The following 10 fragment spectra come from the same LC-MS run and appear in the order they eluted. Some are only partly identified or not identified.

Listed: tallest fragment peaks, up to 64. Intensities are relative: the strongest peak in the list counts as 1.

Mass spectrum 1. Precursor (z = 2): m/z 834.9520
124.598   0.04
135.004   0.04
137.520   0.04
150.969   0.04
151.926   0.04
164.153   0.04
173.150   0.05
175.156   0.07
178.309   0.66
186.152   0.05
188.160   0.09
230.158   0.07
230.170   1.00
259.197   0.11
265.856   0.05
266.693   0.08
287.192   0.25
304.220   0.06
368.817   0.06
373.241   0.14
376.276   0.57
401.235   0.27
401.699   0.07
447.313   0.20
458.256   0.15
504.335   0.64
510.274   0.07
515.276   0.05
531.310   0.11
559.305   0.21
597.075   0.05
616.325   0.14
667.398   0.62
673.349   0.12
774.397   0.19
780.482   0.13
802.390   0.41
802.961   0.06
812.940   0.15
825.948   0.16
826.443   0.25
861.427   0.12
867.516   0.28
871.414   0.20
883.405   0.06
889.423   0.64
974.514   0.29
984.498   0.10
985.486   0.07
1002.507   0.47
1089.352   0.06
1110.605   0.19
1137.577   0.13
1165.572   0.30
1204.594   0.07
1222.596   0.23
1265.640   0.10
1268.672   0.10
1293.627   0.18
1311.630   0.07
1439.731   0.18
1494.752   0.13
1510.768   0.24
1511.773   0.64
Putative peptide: [+229.1629]-GNGTGGESIYGAK[+229.1629] (99%)
Observed mass: 1667.889 Da
Fragment assignments: 230.170 -> intact tag; 504.335 -> y3; 889.423 -> b8; 667.398 -> y4; 376.276 -> y1; 1002.507 -> b9; 802.390 -> b7; 1165.572 -> b10; 974.514 -> a9; 867.516 -> y6; 401.235 -> b2; 826.443 -> precursor-NH3 2+; 287.192 -> b1; 1222.596 -> b11; 559.305 -> b4; 871.414 -> b8-H2O; 447.313 -> y2; 774.397 -> a7; 1110.605 -> y9; 1293.627 -> b12; 825.948 -> precursor-H2O 2+; 458.256 -> b3; 373.241 -> a2; 616.325 -> b5; 780.482 -> y5; 1137.577 -> a10; 673.349 -> b6; 861.427 -> a8; 531.310 -> a4; 259.197 -> a1; 1265.640 -> a12; 1268.672 -> y11; 984.498 -> b9-H2O; 985.486 -> b9-NH3

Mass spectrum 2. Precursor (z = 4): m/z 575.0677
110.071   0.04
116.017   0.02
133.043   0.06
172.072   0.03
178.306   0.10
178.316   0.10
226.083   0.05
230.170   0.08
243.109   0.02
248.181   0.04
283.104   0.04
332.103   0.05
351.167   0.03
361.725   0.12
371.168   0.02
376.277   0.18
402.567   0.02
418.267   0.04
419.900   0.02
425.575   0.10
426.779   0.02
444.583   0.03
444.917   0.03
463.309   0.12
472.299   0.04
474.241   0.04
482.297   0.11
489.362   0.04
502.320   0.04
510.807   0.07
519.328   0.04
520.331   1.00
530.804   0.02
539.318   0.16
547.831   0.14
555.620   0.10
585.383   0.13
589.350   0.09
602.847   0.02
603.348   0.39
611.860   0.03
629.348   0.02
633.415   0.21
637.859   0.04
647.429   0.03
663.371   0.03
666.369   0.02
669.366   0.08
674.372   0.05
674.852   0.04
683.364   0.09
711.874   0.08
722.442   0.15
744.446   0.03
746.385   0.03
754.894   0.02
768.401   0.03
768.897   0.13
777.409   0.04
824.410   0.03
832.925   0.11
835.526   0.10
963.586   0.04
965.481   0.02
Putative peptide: [+229.1629]-EILHIQGGQC[+57.0215]GNQIGSK[+229.1629] (99%)
Observed mass: 2296.242 Da
Fragment assignments: 520.331 -> y3; 603.348 -> b9 2+; 633.415 -> y4; 376.277 -> y1; 539.318 -> b8 2+; 722.442 -> b4; 768.897 -> b12 2+; 585.383 -> b3; 361.725 -> b4 2+; 463.309 -> y2; 482.297 -> b6 2+; 832.925 -> b13 2+; 835.526 -> b5; 683.364 -> b10 2+; 711.874 -> b11 2+; 230.170 -> intact tag; 510.807 -> b7 2+; 133.043 -> immonium C(cam); 332.103 -> int. C[+57.0215]GN; 674.852 -> b10-NH3 2+; 472.299 -> b2; 502.320 -> y3-H2O; 110.071 -> immonium H; 418.267 -> b5 2+; 963.586 -> b6; 172.072 -> int. GN; 824.410 -> b13-NH3 2+; 744.446 -> y5-NH3; 530.804 -> b8-NH3 2+; 371.168 -> int. QGGQ; 243.109 -> int. NQ

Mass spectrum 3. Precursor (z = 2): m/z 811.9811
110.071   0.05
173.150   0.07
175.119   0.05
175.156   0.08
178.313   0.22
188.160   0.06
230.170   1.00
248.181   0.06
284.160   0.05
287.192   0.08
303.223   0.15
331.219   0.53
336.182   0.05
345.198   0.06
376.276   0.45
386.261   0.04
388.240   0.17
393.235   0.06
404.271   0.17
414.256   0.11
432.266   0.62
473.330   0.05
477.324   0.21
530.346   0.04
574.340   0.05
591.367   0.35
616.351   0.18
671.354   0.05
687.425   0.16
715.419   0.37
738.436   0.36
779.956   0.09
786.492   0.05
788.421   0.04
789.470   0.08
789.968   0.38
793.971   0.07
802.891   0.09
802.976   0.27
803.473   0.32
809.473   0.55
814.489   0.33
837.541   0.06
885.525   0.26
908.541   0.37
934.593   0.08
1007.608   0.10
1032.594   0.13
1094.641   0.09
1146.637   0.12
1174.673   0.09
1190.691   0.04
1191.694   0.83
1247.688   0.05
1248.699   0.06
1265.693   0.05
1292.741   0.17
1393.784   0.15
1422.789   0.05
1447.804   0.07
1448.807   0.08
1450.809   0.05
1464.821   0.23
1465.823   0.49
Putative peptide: [+229.1629]-TTPSVVAFNTK[+229.1629] (99%)
Observed mass: 1621.948 Da
Fragment assignments: 230.170 -> intact tag; 1191.694 -> y9; 432.266 -> b2; 809.473 -> y5; 331.219 -> b1; 376.276 -> y1; 715.419 -> b5; 908.541 -> y6; 738.436 -> y4; 591.367 -> y3; 814.489 -> b6; 803.473 -> precursor-NH3 2+; 802.976 -> precursor-H2O 2+; 885.525 -> b7; 477.324 -> y2; 616.351 -> b4; 1292.741 -> y10; 404.271 -> a2; 687.425 -> a5; 303.223 -> a1; 1032.594 -> b8; 1146.637 -> b9; 414.256 -> b2-H2O; 1007.608 -> y7; 1094.641 -> y8; 1174.673 -> y9-NH3; 1248.699 -> b10 M+1; 284.160 -> int. PSV; 1247.688 -> b10; 786.492 -> a6; 574.340 -> y3-NH3

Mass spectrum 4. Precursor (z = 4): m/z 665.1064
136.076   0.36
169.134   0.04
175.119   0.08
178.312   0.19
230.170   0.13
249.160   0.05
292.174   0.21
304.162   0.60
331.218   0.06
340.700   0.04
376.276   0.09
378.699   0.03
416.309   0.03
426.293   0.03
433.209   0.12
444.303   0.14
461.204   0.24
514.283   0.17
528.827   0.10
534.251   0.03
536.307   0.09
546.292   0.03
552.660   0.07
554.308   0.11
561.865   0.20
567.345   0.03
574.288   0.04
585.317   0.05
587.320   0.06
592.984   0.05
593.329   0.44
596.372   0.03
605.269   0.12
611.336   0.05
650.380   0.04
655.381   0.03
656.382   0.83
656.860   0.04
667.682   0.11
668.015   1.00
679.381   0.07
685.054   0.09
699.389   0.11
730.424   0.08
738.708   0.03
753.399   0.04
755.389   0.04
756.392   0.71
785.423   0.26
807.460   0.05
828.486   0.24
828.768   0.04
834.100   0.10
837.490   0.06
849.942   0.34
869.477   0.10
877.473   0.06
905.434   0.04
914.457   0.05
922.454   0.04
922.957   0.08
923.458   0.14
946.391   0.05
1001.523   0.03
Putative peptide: [+229.1629]-TIPDPEDK[+229.1629]K[+229.1629]PEDWDER (98%)
Observed mass: 2656.396 Da
Fragment assignments: 668.015 -> y12 3+; 656.382 -> b4; 304.162 -> y2; 785.423 -> b14 3+; 444.303 -> b2; 230.170 -> intact tag; 605.269 -> y4; 699.389 -> int. PEDK[+229.1629]; 554.308 -> y9 3+; 685.054 -> b12 3+; 175.119 -> y1; 331.218 -> b1; 946.391 -> y7; 738.708 -> y14 3+; 416.309 -> a2; 1001.523 -> y12 2+; 426.293 -> b2-H2O

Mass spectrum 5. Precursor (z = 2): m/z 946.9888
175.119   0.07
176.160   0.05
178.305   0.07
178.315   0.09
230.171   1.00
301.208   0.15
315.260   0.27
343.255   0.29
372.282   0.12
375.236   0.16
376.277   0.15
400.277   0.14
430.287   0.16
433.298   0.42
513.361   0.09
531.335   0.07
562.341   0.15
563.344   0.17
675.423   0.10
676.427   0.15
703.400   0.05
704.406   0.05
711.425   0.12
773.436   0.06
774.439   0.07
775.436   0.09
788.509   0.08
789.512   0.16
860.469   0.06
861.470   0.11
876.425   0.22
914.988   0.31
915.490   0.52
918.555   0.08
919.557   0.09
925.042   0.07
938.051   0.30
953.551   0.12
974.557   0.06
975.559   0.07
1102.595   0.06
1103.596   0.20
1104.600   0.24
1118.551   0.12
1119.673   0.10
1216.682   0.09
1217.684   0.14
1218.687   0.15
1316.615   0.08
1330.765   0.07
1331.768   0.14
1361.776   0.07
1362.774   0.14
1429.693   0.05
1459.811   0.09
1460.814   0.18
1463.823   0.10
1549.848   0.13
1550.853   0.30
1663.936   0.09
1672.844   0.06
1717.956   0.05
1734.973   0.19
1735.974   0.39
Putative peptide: [+229.1629]-AVLM[+15.9949]DLEPGTMDSLR (45%); or [+229.1629]-AVLM[+15.9949]DLEPGTMDSIR (45%)
Leucine and isoleucine cannot be told apart here.
Observed mass: 1891.963 Da
Fragment assignments (top candidate): 230.171 -> intact tag; 915.490 -> precursor-CH4SO 2+ M+1; 914.988 -> precursor-CH4SO 2+; 876.425 -> y8; 375.236 -> y3; 301.208 -> b1; 400.277 -> b2; 1118.551 -> y10; 372.282 -> a2; 953.551 -> b7-CH4SO; 711.425 -> b5-CH4SO; 513.361 -> b3; 1316.615 -> y12-CH4SO; 175.119 -> y1; 1429.693 -> y13-CH4SO

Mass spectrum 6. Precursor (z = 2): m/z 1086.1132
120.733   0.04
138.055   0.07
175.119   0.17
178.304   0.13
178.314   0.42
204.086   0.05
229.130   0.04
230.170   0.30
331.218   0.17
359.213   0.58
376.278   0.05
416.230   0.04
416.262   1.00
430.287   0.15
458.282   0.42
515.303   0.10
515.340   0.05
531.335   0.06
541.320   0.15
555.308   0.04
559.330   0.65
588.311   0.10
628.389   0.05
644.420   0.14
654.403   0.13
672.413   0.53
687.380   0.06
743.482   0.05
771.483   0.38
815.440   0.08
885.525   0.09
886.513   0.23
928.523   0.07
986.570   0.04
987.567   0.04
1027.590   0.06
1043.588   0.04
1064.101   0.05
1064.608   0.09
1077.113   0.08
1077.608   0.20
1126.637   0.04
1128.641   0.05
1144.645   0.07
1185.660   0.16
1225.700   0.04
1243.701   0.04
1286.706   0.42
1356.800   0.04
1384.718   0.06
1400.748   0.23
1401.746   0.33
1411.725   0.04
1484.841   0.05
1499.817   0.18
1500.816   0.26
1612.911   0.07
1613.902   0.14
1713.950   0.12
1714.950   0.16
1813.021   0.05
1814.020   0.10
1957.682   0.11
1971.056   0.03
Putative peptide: [+229.1629]-EVTIVNTGTVLQVGDGIAR (99%)
Species: Arabidopsis thaliana | Observed mass: 2170.212 Da
Fragment assignments: 416.262 -> y4; 559.330 -> b3; 359.213 -> b1; 672.413 -> b4; 1286.706 -> y13; 458.282 -> b2; 771.483 -> b5; 1401.746 -> y14 M+1; 230.170 -> intact tag; 1500.816 -> y15 M+1; 1400.748 -> y14; 1077.608 -> precursor-NH3 2+; 1499.817 -> y15; 331.218 -> a1; 175.119 -> y1; 1185.660 -> y12; 1714.950 -> y17 M+1; 430.287 -> a2; 541.320 -> b3-H2O; 644.420 -> a4; 654.403 -> b4-H2O; 1713.950 -> y17; 588.311 -> y6; 885.525 -> b6; 815.440 -> y8; 1077.113 -> precursor-H2O 2+; 928.523 -> y9; 1144.645 -> b9; 1612.911 -> y16; 531.335 -> a3; 1027.590 -> y10; 687.380 -> y7; 743.482 -> a5; 1128.641 -> y11; 1484.841 -> b12; 987.567 -> b7 M+1; 1225.700 -> b10-H2O; 1043.588 -> b8; 986.570 -> b7; 1356.800 -> b11; 229.130 -> y2-NH3; 1243.701 -> b10; 1126.637 -> b9-H2O

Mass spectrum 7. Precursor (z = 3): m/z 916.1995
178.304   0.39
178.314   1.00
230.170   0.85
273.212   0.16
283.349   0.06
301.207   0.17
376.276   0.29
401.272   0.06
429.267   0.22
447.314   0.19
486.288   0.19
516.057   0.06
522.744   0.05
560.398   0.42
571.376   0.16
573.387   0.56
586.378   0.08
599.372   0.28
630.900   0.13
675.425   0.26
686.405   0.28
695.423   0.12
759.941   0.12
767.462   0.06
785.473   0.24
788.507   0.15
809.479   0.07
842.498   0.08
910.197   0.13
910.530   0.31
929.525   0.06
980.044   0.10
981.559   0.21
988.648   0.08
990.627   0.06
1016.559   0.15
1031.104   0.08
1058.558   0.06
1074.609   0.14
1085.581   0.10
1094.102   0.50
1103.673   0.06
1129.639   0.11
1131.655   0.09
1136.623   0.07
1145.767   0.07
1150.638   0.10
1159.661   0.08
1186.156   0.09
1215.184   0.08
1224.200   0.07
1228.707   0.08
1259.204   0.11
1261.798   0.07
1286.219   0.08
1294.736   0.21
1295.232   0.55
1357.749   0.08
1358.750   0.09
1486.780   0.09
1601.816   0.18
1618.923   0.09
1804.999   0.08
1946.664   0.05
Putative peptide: [+229.1629]-AQGLSVGSSLVEEDK[+229.1629]LDLAK[+229.1629] (99%)
Observed mass: 2745.577 Da
Fragment assignments: 230.170 -> intact tag; 573.387 -> y6 2+; 1094.102 -> b17 2+; 560.398 -> y3; 910.530 -> precursor-NH3 3+; 376.276 -> y1; 686.405 -> b5; 599.372 -> b4; 675.425 -> y4; 785.473 -> b6; 429.267 -> b2; 981.559 -> y14 2+; 486.288 -> b3; 447.314 -> y2; 1601.816 -> b14; 301.207 -> b1; 571.376 -> a4; 273.212 -> a1; 1016.559 -> b9; 788.507 -> y5; 1074.609 -> y16 2+; 630.900 -> y7 2+; 910.197 -> precursor-H2O 3+; 759.941 -> y9 2+; 695.423 -> y8 2+; 1129.639 -> b10; 1150.638 -> b18 2+; 980.044 -> b15 2+; 1085.581 -> b17-NH3 2+; 1186.156 -> b19 2+; 1358.750 -> b12 M+1; 1486.780 -> b13; 1159.661 -> y18 2+; 1228.707 -> b11; 1357.749 -> b12; 1215.184 -> y19-NH3 2+; 586.378 -> int. DK[+229.1629]L; 1031.104 -> y15 2+; 842.498 -> b7; 1145.767 -> y6; 809.479 -> y10 2+; 929.525 -> b8; 401.272 -> a2; 767.462 -> b6-H2O

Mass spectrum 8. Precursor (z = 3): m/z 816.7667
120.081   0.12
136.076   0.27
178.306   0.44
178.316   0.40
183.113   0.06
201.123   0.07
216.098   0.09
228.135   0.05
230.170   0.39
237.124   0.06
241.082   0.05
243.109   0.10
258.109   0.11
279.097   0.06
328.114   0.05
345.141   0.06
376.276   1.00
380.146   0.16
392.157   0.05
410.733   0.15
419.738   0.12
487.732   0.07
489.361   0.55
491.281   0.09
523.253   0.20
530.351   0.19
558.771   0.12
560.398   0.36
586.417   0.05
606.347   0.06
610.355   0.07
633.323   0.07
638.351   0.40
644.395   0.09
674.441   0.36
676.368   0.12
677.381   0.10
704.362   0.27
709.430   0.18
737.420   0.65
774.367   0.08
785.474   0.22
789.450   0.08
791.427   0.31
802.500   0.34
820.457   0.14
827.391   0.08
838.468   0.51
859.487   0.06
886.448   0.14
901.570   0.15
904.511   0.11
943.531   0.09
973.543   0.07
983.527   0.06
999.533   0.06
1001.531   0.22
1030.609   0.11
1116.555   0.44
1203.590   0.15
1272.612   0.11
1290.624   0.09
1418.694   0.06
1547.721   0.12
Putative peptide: [+229.1629]-GFGFVTYDSSQEVQNAIK[+229.1629] (99%)
Observed mass: 2447.278 Da
Fragment assignments: 376.276 -> y1; 737.420 -> b5; 489.361 -> y2; 838.468 -> b6; 1116.555 -> b8; 638.351 -> b4; 230.170 -> intact tag; 674.441 -> y4; 560.398 -> y3; 802.500 -> y5; 136.076 -> immonium Y; 785.474 -> y5-NH3; 1001.531 -> b7; 380.146 -> int. TYD; 901.570 -> y6; 1203.590 -> b9; 820.457 -> b6-H2O; 1547.721 -> b12; 120.081 -> immonium F; 1272.612 -> b10-H2O; 258.109 -> int. QE; 1030.609 -> y7; 243.109 -> int. QN; 216.098 -> int. SQ; 1290.624 -> b10; 491.281 -> b3; 973.543 -> a7; 610.355 -> a4; 201.123 -> int. VT; 983.527 -> b7-H2O; 345.141 -> int. SQE; 183.113 -> int. VT-H2O; 279.097 -> int. YD; 1418.694 -> b11; 228.135 -> int. VQ

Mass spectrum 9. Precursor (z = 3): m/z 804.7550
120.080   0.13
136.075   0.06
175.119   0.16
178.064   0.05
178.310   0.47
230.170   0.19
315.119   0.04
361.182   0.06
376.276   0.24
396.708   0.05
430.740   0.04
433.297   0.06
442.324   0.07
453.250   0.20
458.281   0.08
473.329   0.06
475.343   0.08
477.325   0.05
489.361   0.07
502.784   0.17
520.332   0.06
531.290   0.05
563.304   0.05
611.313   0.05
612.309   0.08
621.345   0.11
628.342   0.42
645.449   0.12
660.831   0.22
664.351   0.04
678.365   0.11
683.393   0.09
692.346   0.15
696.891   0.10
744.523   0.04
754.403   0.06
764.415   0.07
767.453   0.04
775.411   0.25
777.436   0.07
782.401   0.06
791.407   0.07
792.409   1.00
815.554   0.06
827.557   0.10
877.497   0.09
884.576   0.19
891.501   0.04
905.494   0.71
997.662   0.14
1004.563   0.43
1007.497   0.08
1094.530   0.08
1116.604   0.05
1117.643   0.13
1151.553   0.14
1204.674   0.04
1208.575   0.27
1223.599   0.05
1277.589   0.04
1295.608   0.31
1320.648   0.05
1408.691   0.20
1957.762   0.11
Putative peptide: [+229.1629]-DLYGNIVLSGGSTMFPGIADR (99%)
Species: Arabidopsis thaliana | Observed mass: 2411.243 Da
Fragment assignments: 792.409 -> b5; 905.494 -> b6; 1004.563 -> b7; 628.342 -> y6; 1295.608 -> y13; 1208.575 -> y12; 775.411 -> y7; 1408.691 -> y14; 230.170 -> intact tag; 175.119 -> y1; 1151.553 -> y11; 1117.643 -> b8; 120.080 -> immonium F; 678.365 -> b4; 621.345 -> b3; 877.497 -> a6; 1094.530 -> y10; 1007.497 -> y9; 458.281 -> b2; 764.415 -> a5; 361.182 -> y3; 136.075 -> immonium Y; 611.313 -> y6-NH3; 531.290 -> y5; 1204.674 -> b9; 1277.589 -> y13-H2O

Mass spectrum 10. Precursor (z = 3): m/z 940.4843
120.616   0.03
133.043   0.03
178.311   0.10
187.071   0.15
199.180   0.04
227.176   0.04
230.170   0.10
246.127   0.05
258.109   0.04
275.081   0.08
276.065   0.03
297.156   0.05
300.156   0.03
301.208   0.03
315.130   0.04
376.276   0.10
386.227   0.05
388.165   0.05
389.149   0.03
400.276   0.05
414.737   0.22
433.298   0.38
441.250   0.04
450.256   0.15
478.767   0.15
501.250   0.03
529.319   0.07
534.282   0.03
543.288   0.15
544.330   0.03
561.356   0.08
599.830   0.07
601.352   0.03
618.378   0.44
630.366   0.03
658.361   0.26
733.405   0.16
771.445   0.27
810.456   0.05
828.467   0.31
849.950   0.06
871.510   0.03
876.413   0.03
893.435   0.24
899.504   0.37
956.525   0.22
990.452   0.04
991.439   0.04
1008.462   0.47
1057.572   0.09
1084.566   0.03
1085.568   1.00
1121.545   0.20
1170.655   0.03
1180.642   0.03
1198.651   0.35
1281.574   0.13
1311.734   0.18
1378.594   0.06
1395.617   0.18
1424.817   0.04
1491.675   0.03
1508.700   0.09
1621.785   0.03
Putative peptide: [+229.1629]-AVEELGAGEILLNC[+57.0215]IDC[+57.0215]DGQGK[+229.1629] (99%)
Observed mass: 2818.431 Da
Fragment assignments: 1085.568 -> b9; 1008.462 -> y7; 618.378 -> y4; 433.298 -> y2; 899.504 -> b7; 1198.651 -> b10; 828.467 -> b6; 771.445 -> b5; 658.361 -> b4; 893.435 -> y6; 956.525 -> b8; 1121.545 -> y8; 1311.734 -> b11; 1395.617 -> y10; 733.405 -> y5; 187.071 -> int. GE; 1281.574 -> y9; 376.276 -> y1; 230.170 -> intact tag; 1057.572 -> a9; 1508.700 -> y11; 275.081 -> int. NC[+57.0215]; 561.356 -> y3; 529.319 -> b3; 1378.594 -> y10-NH3; 400.276 -> b2; 388.165 -> int. LNC[+57.0215]; 810.456 -> b6-H2O; 199.180 -> int. IL-CO; 991.439 -> y7-NH3; 315.130 -> int. GAGE; 990.452 -> y7-H2O; 1424.817 -> b12; 227.176 -> int. IL; 258.109 -> int. AGE; 1170.655 -> a10; 301.208 -> b1; 300.156 -> int. ELG; 601.352 -> y4-NH3; 876.413 -> y6-NH3; 389.149 -> int. C[+57.0215]ID; 871.510 -> a7; 630.366 -> a4; 501.250 -> int. LLNC[+57.0215]; 1621.785 -> y12; 276.065 -> int. DC[+57.0215]; 1491.675 -> y11-NH3; 544.330 -> y3-NH3; 133.043 -> immonium C(cam); 1180.642 -> b10-H2O

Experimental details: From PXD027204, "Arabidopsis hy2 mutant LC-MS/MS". This one is from Arabidopsis thaliana. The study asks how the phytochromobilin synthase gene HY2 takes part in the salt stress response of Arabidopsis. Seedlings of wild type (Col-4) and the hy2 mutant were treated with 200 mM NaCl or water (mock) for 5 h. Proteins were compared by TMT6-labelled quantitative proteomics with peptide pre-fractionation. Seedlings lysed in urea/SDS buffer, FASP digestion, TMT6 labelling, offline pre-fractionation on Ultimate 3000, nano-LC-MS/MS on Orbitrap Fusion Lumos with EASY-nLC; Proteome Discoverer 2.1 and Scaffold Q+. The sample: strain: Col-4; material: seedlings; genotype: wild type; medium: half-strength Murashige and Skoog, 1% sucrose, agar; fraction: 5. Proteins were proteolysed with trypsin. Mass spectrometer: Orbitrap Fusion Lumos. Fragmentation method: HCD.